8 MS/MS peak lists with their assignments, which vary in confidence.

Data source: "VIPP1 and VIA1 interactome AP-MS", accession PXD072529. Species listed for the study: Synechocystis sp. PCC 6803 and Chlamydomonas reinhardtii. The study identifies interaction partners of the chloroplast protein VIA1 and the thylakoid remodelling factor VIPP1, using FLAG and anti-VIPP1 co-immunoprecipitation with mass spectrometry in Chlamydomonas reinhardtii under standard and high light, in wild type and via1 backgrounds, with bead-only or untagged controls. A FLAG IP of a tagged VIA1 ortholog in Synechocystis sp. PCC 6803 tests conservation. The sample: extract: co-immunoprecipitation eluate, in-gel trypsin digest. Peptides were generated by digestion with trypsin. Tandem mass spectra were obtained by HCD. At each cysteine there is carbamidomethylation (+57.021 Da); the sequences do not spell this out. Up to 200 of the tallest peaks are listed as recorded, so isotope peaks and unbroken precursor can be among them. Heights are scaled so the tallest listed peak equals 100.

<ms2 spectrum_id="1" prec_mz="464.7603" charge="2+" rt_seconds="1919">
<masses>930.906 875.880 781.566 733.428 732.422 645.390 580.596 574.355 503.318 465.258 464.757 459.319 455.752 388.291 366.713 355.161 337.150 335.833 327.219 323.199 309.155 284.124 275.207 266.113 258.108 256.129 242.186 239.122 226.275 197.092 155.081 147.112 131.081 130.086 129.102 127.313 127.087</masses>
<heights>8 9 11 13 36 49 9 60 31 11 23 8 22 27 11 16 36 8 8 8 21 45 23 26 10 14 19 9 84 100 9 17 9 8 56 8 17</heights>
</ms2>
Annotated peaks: 147.112: y1 +K, 275.207: y2 +K, 388.291: y3 +L, 503.318: y4 +D, 574.355: y5 +A, 645.390: y6 +A, 323.199: y6^2, 732.422: y7 +S, 366.713: y7^2, 197.092: b2 +VN(-17.03), 284.124: b3 +S, 355.161: b4 +A, 129.102: y1-H2O, 130.086: y1-NH3, 266.113: b3-H2O, 337.150: b4-H2O, 256.129: a3, 455.752: precursor-H2O^2, 464.757: precursor^2, 242.186: LK internal, 258.108: AAD internal, 465.258: precursor^2 M+1, 733.428: y7 M+1
Sequence: VN(-17.03)SAADLKK
Confidence in the match: more likely than not, 75%
Other contenders: anything else (less likely, 25%)

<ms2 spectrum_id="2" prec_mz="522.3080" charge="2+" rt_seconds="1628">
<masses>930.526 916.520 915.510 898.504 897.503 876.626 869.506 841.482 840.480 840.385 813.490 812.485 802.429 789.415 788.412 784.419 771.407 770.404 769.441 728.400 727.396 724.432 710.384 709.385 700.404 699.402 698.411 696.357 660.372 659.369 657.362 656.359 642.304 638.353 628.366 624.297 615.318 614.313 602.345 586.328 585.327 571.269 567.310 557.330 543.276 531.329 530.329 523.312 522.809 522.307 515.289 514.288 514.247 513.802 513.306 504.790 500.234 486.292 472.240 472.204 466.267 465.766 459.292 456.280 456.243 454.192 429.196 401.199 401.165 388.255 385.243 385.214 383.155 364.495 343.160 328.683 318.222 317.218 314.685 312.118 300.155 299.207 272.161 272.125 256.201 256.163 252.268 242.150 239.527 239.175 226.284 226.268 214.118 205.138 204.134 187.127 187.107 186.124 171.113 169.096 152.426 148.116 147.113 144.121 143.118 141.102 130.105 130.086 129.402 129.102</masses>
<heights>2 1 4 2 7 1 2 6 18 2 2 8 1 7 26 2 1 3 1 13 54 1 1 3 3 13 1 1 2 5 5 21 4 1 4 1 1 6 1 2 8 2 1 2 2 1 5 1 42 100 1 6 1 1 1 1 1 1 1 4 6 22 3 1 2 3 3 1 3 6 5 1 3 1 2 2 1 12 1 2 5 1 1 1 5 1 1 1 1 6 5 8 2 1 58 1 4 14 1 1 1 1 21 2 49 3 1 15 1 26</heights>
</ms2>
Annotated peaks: 147.113: y1 +K, 204.134: y2 +G, 317.218: y3 +L, 388.255: y4 +A, 459.292: y5 +A, 530.329: y6 +A, 659.369: y7 +E, 788.412: y8 +E, 930.526: y9 +K(+14.02), 465.766: y9^2, 256.201: b2 +LK(+14.02), 385.243: b3 +E, 514.288: b4 +E, 585.327: b5 +A, 656.359: b6 +A, 328.683: b6^2, 727.396: b7 +A, 840.480: b8 +L, 897.503: b9 +G, 129.102: y1-H2O, 130.086: y1-NH3, 186.124: y2-H2O, 187.107: y2-NH3, 299.207: y3-H2O, 770.404: y8-H2O, 239.175: b2-NH3, 567.310: b5-H2O, 638.353: b6-H2O, 709.385: b7-H2O, 486.292: a4, 557.330: a5, 628.366: a6, 699.402: a7, 812.485: a8, 869.506: a9, 513.306: precursor-H2O^2, 522.307: precursor^2, 143.118: LG-CO internal, 171.113: LG internal, 214.118: AAA internal, 242.150: ALG internal, 256.163: AAL internal, 272.125: EAA internal, 272.161: K(+14.02)E internal, 343.160: EAAA internal, 401.165: EEAA internal, 472.240: K(+14.02)EEA internal, 130.105: y1-H2O M+1, 144.121: LG-CO internal M+1, 148.116: y1 M+1, 187.127: y2-H2O M+1, 205.138: y2 M+1, 318.222: y3 M+1, 466.267: y9^2 M+1, 515.289: b4 M+1, 522.809: precursor^2 M+1, 523.312: precursor^2 M+2, 531.329: y6 M+1, 586.328: b5 M+1, 657.362: b6 M+1, 660.372: y7 M+1, 700.404: a7 M+1, 710.384: b7-H2O M+1, 728.400: b7 M+1, 771.407: y8-H2O M+1, 789.415: y8 M+1, 813.490: a8 M+1, 841.482: b8 M+1, 898.504: b9 M+1
Sequence: LK(+14.02)EEAAALGK
Confidence in the match: highly likely, 90%

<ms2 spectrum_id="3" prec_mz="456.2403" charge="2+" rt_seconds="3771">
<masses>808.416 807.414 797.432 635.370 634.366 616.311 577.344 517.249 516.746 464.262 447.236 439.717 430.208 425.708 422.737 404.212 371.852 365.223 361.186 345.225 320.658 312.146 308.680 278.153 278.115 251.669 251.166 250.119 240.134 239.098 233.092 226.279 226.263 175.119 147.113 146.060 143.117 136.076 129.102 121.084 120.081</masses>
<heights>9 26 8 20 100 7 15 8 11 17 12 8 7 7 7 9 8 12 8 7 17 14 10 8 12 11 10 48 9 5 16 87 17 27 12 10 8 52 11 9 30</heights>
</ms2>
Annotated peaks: 175.119: y1 +R, 464.262: y3 +W(+3.99)V, 577.344: y4 +I, 634.366: y5 +G, 797.432: y6 +Y, 278.115: b2 +NY, 430.208: b4-H2O, 250.119: a2, 447.236: precursor-H2O^2, 361.186: GIW(+3.99) internal, 136.076: immonium Y, 635.370: y5 M+1
Sequence: NYGIW(+3.99)VR
Confidence in the match: highly likely, 90%

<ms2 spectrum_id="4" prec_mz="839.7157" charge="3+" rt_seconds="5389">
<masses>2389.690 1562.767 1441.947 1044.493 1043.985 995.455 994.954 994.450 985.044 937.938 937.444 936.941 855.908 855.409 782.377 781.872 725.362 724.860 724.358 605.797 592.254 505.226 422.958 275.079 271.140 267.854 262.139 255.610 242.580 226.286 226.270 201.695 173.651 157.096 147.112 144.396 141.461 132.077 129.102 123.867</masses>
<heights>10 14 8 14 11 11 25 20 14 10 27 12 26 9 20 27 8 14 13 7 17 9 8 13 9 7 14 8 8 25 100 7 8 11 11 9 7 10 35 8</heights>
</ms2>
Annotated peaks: 147.112: y1 +K, 262.139: y2 +D, 505.226: y5 +GAD, 592.254: y6 +S, 724.358: y14^2, 781.872: y15^2 +N(+0.98), 855.409: y16^2 +F, 936.941: y17^2 +Y, 994.450: y18^2 +D, 1043.985: y19^2 +V, 157.096: b2 +GV, 271.140: b3 +N, 129.102: a2, 724.860: y14^2 M+1, 725.362: y14^2 M+2, 782.377: y15^2 M+1, 994.954: y18^2 M+1, 995.455: y18^2 M+2, 1044.493: y19^2 M+1
Sequence: GVNCVDYFN(+0.98)GGDRPFLISGADDK
Confidence in the match: highly likely, 90%

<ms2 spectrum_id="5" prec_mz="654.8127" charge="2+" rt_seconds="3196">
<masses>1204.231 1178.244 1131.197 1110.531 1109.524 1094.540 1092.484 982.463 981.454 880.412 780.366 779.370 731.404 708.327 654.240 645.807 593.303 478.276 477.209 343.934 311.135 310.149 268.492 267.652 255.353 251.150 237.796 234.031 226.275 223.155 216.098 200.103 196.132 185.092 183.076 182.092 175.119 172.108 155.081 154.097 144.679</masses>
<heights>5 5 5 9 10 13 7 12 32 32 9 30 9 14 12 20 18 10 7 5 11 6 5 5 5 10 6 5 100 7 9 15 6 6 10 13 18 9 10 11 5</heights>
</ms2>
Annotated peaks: 175.119: y1 +R, 478.276: y3 +W(+3.99)L, 593.303: y4 +D, 708.327: y5 +D, 779.370: y6 +A, 880.412: y7 +T, 981.454: y8 +T, 1109.524: y9 +Q, 200.103: b2 +QA, 1092.484: y9-NH3, 182.092: b2-H2O, 183.076: b2-NH3, 310.149: b3-H2O, 311.135: b3-NH3, 172.108: a2, 645.807: precursor-H2O^2, 982.463: y8 M+1, 1110.531: y9 M+1
Sequence: QAQTTADDW(+3.99)LR
Confidence in the match: highly likely, 90%

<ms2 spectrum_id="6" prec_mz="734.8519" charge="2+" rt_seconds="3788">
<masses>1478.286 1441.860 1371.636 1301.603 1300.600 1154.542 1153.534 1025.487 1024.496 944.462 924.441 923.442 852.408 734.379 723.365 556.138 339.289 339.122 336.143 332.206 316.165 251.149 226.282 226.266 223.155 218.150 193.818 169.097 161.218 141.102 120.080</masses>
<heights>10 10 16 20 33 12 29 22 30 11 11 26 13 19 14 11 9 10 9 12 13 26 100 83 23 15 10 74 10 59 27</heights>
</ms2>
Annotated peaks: 218.150: y2 +AK, 723.365: y6, 852.408: y7 +E, 923.442: y8 +A, 1024.496: y9 +T, 1153.534: y10 +E, 1300.600: y11 +F, 1371.636: y12 +A, 169.097: b2 +PA, 316.165: b3 +F, 141.102: a2, 120.080: immonium F, 924.441: y8 M+1, 1154.542: y10 M+1, 1301.603: y11 M+1
Sequence: PAFETAETFQEAK
Confidence in the match: almost certain, 99%

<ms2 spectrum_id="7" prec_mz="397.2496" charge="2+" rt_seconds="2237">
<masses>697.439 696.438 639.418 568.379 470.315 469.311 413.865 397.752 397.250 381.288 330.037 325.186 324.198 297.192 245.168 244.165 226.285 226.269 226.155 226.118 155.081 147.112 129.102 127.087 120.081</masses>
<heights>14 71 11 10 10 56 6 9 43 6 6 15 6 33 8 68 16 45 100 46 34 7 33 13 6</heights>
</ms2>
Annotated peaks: 147.112: y1 +K, 244.165: y2 +P, 469.311: y4 +PK, 568.379: y5 +V, 639.418: y6 +A, 696.438: y7 +G, 155.081: b2 +PG, 226.118: b3 +A, 325.186: b4 +V, 324.198: b7^2 +PKP, 129.102: y1-H2O, 226.155: y2-H2O, 127.087: a2, 297.192: a4, 397.250: precursor^2, 245.168: y2 M+1, 397.752: precursor^2 M+1, 470.315: y4 M+1, 697.439: y7 M+1
Sequence: PGAVPKPK
Confidence in the match: almost certain, 99%

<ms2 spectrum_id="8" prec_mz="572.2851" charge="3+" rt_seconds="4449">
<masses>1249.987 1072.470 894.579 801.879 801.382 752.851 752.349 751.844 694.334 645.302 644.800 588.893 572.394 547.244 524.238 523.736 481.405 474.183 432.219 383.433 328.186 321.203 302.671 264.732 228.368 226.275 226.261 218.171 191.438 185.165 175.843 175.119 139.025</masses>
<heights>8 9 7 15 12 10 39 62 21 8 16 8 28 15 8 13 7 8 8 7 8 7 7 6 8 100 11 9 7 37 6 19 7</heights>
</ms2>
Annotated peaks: 175.119: y1 +R, 432.219: y4 +AAD, 547.244: y5 +D, 523.736: y9^2, 644.800: y11^2 +LE, 694.334: y12^2 +V, 751.844: y13^2 +D, 801.382: y14^2 +V, 328.186: b3 +IVD, 185.165: a2, 524.238: y9^2 M+1, 645.302: y11^2 M+1, 752.349: y13^2 M+1, 752.851: y13^2 M+2, 801.879: y14^2 M+1
Sequence: IVDVLEMRPN(+0.98)DAADR
Confidence in the match: highly likely, 95%